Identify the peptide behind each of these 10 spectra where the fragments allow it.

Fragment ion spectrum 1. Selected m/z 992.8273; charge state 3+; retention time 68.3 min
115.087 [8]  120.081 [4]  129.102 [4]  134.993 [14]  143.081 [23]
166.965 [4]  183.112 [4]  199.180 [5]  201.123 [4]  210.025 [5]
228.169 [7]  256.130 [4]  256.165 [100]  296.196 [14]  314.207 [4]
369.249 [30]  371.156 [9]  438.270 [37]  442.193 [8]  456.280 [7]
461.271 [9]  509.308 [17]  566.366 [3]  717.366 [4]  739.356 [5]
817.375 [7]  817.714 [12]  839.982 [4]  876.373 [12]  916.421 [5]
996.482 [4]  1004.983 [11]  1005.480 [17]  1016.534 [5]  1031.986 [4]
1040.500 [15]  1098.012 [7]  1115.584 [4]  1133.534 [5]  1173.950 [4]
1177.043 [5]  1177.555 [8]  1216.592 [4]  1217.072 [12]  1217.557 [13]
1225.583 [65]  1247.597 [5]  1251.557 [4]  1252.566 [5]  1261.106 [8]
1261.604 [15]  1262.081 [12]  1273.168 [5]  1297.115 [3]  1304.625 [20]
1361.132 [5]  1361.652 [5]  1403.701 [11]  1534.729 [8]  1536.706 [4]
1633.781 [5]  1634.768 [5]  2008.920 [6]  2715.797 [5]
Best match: (+43.01)-VIISAPSADAPMFVMGVNHEKYDNSLK - 99%
Intensity explained: 73% | Observed mass: 2975.460 Da
Matched peaks:
115.087: a1
120.081: imm. F
129.102: y1-H2O
143.081: b1
183.112: internal IS-H2O
201.123: internal IS
228.169: a2
256.130: internal SAP
256.165: b2
296.196: internal IIS-H2O
314.207: internal IIS
369.249: b3
371.156: internal PSAD
438.270: b4-H2O
442.193: internal PSADA
456.280: b4
461.271: y4
509.308: b5-H2O
739.356: y6
1004.983: y17²⁺
1005.480: y17²⁺ isotope
1031.986: y18-NH3²⁺
1040.500: y18²⁺
1098.012: y19²⁺
1133.534: y20²⁺
1177.043: y21²⁺
1177.555: y21²⁺ isotope
1217.072: y22-NH3²⁺
1225.583: y22²⁺
1247.597: y10
1252.566: y23-NH3²⁺
1261.106: y23²⁺
1261.604: y23²⁺ isotope
1403.701: y12
1534.729: y13
1633.781: y14

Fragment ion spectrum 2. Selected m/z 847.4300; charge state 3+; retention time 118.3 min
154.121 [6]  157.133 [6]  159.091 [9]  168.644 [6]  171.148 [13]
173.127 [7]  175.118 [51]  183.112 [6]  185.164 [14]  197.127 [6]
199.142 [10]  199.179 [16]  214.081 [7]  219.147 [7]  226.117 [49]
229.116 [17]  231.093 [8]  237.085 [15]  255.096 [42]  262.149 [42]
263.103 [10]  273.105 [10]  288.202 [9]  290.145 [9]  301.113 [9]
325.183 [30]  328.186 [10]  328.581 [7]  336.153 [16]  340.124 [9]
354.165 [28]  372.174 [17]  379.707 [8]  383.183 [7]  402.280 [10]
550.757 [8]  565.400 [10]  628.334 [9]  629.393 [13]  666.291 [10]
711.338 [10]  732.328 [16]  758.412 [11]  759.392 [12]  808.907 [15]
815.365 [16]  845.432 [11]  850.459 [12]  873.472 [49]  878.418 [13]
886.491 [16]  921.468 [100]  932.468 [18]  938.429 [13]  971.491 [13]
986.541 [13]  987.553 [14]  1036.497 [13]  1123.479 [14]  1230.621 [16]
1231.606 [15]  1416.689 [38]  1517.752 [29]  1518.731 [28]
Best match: (+42.01)-ETVVEVPQVTWEDIGGLEDVKR - 90%
Intensity explained: 52% | Observed mass: 2539.268 Da
Matched peaks:
159.091: imm. W
171.148: internal VV-CO
175.118: y1
197.127: internal VP
199.142: internal VV
226.117: internal PQ
229.116: internal VE
255.096: b2-H2O
273.105: b2
325.183: internal VPQ
328.186: internal VVE
354.165: b3-H2O
372.174: b3
402.280: y3
628.334: y5-H2O
808.907: y14²⁺
873.472: y8
921.468: y16²⁺
1230.621: y11
1416.689: y12
1517.752: y13

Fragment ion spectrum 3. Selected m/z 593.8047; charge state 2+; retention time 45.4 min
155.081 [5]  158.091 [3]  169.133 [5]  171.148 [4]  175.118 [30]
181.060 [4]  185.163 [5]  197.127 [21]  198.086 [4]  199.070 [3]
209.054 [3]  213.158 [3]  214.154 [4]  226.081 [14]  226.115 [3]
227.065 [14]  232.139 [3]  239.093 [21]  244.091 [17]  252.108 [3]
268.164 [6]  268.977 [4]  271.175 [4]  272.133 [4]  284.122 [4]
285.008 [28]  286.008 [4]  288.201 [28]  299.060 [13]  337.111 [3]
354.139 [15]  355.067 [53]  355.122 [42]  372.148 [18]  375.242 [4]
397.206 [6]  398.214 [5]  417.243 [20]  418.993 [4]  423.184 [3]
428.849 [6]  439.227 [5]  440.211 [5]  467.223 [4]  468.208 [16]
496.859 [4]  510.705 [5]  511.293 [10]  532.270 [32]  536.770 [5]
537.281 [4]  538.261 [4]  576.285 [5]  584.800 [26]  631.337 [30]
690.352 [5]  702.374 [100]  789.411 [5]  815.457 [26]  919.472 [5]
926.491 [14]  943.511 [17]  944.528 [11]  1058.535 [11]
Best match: QN(+0.98)QIAVDEIR - 95%
Intensity explained: 61% | Observed mass: 1185.595 Da
Matched peaks:
158.091: y1-NH3
175.118: y1
226.081: b2-H2O
227.065: b2-NH3
244.091: b2
271.175: y2-NH3
288.201: y2
354.139: b3-H2O
355.122: b3-NH3
372.148: b3
417.243: y3
467.223: b4-H2O
468.208: b4-NH3
532.270: y4
538.261: b5-H2O
584.800: precursor-H2O²⁺
631.337: y5
702.374: y6
815.457: y7
926.491: y8-NH3
943.511: y8
1058.535: y9

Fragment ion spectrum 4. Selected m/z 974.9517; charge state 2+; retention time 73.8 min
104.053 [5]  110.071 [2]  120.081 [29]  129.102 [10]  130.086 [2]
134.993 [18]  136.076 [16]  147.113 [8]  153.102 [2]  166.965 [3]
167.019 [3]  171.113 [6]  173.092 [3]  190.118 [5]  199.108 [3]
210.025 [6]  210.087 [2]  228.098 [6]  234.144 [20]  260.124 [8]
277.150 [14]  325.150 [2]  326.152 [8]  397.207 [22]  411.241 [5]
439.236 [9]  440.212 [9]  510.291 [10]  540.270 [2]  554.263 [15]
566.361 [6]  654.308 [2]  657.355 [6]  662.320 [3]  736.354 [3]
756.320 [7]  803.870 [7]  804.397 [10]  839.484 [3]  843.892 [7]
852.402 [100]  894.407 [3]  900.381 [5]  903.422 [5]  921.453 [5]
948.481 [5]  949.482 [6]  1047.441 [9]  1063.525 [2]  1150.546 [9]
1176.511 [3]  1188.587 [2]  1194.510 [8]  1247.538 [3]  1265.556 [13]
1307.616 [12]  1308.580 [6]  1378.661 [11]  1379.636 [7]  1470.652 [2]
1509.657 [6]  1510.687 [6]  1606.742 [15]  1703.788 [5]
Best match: (+43.01)-TTPPMLDSDGSFFLYSK - 99%
Intensity explained: 66% | Observed mass: 1947.889 Da
Matched peaks:
104.053: imm. M
120.081: imm. F
129.102: y1-H2O
130.086: y1-NH3
136.076: imm. Y
147.113: y1
171.113: internal TP-CO
199.108: internal TP
228.098: b2-H2O
234.144: y2
325.150: b3-H2O
326.152: internal PPM
397.207: y3
439.236: internal PPML
440.212: b4
510.291: y4
554.263: internal PPMLD
657.355: y5
803.870: y14²⁺
843.892: y15-NH3²⁺
852.402: y15²⁺
894.407: y16-NH3²⁺
948.481: y8
1150.546: y10
1247.538: y11-H2O
1265.556: y11
1378.661: y12
1606.742: y14
1703.788: y15

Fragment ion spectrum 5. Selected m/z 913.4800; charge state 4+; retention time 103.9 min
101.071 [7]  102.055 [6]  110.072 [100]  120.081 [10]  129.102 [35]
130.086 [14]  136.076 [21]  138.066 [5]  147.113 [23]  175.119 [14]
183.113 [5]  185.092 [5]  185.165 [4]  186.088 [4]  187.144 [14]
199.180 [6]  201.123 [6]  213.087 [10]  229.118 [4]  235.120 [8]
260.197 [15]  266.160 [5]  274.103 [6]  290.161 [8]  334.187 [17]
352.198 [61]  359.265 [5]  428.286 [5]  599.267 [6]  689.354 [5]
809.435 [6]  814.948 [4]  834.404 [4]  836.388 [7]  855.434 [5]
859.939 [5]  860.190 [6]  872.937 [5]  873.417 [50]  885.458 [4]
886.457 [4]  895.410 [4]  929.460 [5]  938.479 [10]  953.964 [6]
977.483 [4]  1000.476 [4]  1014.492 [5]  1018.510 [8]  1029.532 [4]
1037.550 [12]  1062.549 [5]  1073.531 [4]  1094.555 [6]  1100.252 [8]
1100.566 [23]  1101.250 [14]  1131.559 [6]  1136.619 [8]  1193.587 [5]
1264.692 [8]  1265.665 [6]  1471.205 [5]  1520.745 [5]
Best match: TLHPDLGTDKDKEQWKEVHKQVVESAYEVIK with an M+1 precursor - 90%
Intensity explained: 61% | Observed mass: 3649.891 Da (M+1 peak)
Matched peaks:
101.071: imm. Q
102.055: imm. E
110.072: imm. H
129.102: y1-H2O
130.086: y1-NH3
136.076: imm. Y
147.113: y1
185.092: internal PD-CO
187.144: a2
201.123: internal DL-CO
213.087: internal PD
229.118: internal DL
235.120: internal HP
260.197: y2
266.160: internal HK
274.103: internal GTD
334.187: b3-H2O
352.198: b3
359.265: y3
599.267: internal PDLGTD
809.435: y7
814.948: y14²⁺
938.479: y8
1029.532: y26³⁺
1037.550: y9
1136.619: y10
1193.587: b11
1264.692: y11

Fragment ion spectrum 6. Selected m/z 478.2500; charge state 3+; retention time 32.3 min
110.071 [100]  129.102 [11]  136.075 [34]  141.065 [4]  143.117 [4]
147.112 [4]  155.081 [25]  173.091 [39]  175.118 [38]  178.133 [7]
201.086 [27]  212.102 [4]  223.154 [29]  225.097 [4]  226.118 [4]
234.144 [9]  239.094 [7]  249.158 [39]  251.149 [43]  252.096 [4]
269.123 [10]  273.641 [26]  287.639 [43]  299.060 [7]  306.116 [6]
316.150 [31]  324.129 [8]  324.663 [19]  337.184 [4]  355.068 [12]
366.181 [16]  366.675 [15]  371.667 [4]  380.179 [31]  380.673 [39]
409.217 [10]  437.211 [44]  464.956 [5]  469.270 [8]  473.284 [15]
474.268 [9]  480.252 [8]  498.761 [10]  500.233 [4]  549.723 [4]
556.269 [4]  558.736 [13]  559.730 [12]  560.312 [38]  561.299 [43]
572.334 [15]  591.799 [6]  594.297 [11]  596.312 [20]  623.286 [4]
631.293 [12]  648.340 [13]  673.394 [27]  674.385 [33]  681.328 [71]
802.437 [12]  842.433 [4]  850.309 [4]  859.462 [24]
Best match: HLADHGQ(+0.98)LSGIQR - 60% or HLADHGQLSGIQ(+0.98)R - 30%
The site of the modification is ambiguous.
Observed mass: 1431.728 Da
Matched peaks, assuming the first:
110.071: imm. H
175.118: y1
223.154: a2
251.149: b2
287.639: b5²⁺
316.150: b6²⁺
324.129: internal ADH
371.667: b7-H2O²⁺
380.673: b7²⁺
409.217: a4
437.211: b4
473.284: y4
498.761: y9²⁺
500.233: b10-H2O²⁺
556.269: y10²⁺
560.312: y5
591.799: y11²⁺
631.293: b6
648.340: y12²⁺
673.394: y6
802.437: y7
842.433: y8-NH3
859.462: y8

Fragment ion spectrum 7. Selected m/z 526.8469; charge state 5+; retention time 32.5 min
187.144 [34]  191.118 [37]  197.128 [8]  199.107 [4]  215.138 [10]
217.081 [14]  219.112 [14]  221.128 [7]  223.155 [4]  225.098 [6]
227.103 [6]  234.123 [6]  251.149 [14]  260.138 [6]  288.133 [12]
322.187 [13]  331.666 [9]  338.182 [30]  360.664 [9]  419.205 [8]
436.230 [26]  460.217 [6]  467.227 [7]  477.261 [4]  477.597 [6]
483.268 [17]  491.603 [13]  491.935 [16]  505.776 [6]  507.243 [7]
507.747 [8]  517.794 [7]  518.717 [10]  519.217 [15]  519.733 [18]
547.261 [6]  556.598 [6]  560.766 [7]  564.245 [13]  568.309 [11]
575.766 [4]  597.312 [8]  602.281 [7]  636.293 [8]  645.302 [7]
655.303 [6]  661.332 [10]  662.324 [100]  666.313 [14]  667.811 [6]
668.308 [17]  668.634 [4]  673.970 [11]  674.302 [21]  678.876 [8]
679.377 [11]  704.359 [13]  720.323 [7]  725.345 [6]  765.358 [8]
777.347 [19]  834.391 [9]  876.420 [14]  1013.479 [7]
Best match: GTFSQ(+0.98)LSELHC(+57.02)DKLHVDPENFR - 45% or GTFSQLSELHC(+57.02)DKLHVDPENFR with an M+1 precursor - 45%
Either deamidation, or the instrument picked a heavier isotope.
Observed mass: 2629.198 Da
Matched peaks, assuming the first:
288.133: b3-H2O
322.187: y2
331.666: y5²⁺
419.205: y3-NH3
436.230: y3
467.227: internal SELH
507.243: y8²⁺
507.747: y8²⁺ isotope
547.261: y4-H2O
645.302: y5-NH3
662.324: y5
765.358: y12²⁺
777.347: y6
876.420: y7
1013.479: y8

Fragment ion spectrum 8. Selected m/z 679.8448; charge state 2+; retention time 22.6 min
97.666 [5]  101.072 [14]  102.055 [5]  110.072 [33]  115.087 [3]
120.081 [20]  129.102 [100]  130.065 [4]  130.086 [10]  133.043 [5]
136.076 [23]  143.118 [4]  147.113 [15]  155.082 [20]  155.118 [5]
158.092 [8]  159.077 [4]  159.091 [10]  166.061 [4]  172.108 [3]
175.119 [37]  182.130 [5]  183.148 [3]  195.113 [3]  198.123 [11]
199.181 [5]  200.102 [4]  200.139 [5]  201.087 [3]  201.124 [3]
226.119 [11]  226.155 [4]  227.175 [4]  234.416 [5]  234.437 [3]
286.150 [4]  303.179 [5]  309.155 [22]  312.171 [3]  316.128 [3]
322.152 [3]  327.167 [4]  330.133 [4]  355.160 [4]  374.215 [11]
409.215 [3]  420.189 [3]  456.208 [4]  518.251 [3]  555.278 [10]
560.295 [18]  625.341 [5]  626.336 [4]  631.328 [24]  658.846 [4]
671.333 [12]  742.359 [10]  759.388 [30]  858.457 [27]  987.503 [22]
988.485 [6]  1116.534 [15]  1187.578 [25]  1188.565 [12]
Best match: (+43.01)-KAEEVQAWAQR - 99%
Intensity explained: 42% | Observed mass: 1357.675 Da
Matched peaks:
101.072: imm. Q
102.055: imm. E
158.092: y1-NH3
159.091: imm. W
172.108: b1
175.119: y1
226.119: b2-NH3
286.150: y2-NH3
303.179: y2
355.160: b3-NH3
374.215: y3
560.295: y4
631.328: y5
671.333: precursor-NH3²⁺
742.359: y6-NH3
759.388: y6
858.457: y7
987.503: y8
1116.534: y9
1187.578: y10

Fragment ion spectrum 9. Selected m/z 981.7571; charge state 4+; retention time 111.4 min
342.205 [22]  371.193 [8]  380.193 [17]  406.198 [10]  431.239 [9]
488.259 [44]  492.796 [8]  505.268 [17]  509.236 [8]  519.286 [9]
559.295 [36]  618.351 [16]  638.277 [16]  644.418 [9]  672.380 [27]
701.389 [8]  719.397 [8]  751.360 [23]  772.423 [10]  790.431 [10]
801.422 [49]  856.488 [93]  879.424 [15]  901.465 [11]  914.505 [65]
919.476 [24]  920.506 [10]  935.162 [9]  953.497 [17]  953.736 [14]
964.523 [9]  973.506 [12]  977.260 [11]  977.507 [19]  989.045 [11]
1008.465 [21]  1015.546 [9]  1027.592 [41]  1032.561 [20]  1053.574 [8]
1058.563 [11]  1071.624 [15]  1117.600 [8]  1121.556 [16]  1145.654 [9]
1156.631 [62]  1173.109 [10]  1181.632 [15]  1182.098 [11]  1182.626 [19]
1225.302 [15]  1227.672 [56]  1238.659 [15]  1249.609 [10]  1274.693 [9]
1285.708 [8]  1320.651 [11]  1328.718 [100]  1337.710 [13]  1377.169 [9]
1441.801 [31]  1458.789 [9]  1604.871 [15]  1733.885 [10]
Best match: LHEEEIQELQAQIQEQHVQIDVDVSKPDLTAALR with an M+1 precursor - 85% or other - 15%
Intensity explained: 39% | Observed mass: 3922.999 Da (M+1 peak)
Matched peaks:
371.193: internal EIQ
380.193: b3
492.796: y9²⁺
509.236: b4
638.277: b5
644.418: y6
751.360: b6
856.488: y8
879.424: b7
920.506: y17²⁺
977.260: precursor-NH3⁴⁺
977.507: precursor-NH3⁴⁺ isotope
989.045: y18²⁺
1008.465: b8
1015.546: y27³⁺
1071.624: y10
1117.600: y20²⁺
1121.556: b9
1173.109: y21-NH3²⁺
1181.632: y21²⁺
1249.609: b10
1285.708: y12
1320.651: b11
1328.718: y24-H2O²⁺
1337.710: y24²⁺
1377.169: b23²⁺

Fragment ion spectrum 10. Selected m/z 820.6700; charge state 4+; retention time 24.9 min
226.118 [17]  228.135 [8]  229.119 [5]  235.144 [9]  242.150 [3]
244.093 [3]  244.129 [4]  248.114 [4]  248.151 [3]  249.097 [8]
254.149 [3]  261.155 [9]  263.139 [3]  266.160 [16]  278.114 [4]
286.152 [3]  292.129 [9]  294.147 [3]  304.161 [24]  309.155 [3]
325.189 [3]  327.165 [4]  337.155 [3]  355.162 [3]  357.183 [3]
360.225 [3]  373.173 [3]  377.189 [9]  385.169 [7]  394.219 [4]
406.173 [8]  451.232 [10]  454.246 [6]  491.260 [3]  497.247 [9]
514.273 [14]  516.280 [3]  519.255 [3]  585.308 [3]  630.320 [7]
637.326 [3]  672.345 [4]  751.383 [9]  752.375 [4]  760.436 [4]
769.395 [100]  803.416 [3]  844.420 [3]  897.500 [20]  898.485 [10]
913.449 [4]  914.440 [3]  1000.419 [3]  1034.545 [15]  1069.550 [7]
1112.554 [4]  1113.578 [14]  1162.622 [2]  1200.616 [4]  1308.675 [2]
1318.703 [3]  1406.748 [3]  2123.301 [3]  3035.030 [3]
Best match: KIYQNIQDGSLDLNAAESGVQHKPSAPQGGR with an M+1 precursor - 90%
Intensity explained: 59% | Observed mass: 3278.651 Da (M+1 peak)
Matched peaks:
226.118: internal PQ
228.135: internal NI
229.119: internal LD
242.150: internal IQ
244.093: internal QD
244.129: internal SGV
266.160: internal HK
292.129: internal YQ
373.173: internal DGSL
394.219: internal QHK
406.173: internal YQN
497.247: y5-NH3
514.273: y5
516.280: b4-NH3
519.255: internal IYQN
585.308: y6
630.320: b5-NH3
672.345: y7
751.383: y8-H2O
752.375: y8-NH3
760.436: b6
769.395: y8
803.416: y16²⁺
897.500: y9
1034.545: y10
1162.622: y11
1318.703: y13

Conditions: Sample: Homo sapiens. Proteins were subjected to digestion with trypsin. The spectra were recorded with HCD fragmentation.